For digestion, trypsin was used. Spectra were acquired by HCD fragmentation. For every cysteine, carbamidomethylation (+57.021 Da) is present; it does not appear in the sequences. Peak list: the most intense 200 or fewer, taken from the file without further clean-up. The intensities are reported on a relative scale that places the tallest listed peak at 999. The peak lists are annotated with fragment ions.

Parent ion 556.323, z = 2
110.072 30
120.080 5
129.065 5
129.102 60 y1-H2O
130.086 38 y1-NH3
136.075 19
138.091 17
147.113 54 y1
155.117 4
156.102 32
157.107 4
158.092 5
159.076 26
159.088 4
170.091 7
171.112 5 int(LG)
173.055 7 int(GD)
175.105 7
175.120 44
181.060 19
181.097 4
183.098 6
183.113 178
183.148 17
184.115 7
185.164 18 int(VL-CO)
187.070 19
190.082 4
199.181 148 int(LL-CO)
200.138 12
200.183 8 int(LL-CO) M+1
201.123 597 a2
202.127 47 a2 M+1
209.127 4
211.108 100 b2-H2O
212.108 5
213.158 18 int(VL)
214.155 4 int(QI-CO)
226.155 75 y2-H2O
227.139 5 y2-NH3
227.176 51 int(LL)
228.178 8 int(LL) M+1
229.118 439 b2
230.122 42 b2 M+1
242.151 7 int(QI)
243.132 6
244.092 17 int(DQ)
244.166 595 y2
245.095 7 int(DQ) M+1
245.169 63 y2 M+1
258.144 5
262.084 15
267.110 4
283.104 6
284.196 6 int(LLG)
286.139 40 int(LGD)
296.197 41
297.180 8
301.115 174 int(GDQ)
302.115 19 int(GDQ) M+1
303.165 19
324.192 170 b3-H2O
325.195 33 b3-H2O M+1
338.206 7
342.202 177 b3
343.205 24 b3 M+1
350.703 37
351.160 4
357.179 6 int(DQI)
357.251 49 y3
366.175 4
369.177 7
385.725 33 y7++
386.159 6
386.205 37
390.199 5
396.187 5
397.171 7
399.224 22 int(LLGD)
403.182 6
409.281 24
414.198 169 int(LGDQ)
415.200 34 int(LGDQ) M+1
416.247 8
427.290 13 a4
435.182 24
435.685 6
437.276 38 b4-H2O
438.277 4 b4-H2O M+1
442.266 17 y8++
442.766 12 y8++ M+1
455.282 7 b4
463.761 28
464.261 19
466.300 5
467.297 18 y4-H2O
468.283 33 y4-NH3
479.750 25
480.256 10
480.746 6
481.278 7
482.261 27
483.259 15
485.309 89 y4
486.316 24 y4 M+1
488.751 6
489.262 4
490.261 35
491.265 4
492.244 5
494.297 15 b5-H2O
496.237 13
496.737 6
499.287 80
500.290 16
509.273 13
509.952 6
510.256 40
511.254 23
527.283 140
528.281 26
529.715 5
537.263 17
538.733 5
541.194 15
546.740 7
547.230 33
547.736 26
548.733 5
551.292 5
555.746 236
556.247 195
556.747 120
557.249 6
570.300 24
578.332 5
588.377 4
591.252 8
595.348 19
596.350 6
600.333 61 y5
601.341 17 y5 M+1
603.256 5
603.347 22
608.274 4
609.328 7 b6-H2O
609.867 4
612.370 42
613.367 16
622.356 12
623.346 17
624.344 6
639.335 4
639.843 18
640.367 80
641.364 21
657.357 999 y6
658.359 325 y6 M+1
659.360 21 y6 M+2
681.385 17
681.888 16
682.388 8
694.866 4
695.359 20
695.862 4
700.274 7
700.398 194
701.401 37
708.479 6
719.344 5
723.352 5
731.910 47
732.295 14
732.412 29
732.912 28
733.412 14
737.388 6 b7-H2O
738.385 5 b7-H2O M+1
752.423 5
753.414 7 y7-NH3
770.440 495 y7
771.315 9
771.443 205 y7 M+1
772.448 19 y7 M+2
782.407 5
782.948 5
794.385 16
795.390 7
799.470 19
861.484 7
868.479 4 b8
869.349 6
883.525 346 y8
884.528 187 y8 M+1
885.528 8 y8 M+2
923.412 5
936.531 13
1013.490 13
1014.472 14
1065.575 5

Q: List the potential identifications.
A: Q[Deamidated]VLLGDQIPK
How sure: 0.99
Other possibilities: none found
Another precursor seems to contribute: NM[Oxidation]QNVEHVPLSLDR, charge 3, m/z 556.61; its peaks: y1 175.120, b2 262.084, y4 490.261, b5 603.256, y5 603.347, y6 700.398, b6 732.295, y7 799.470, y8 936.531, y9 1065.575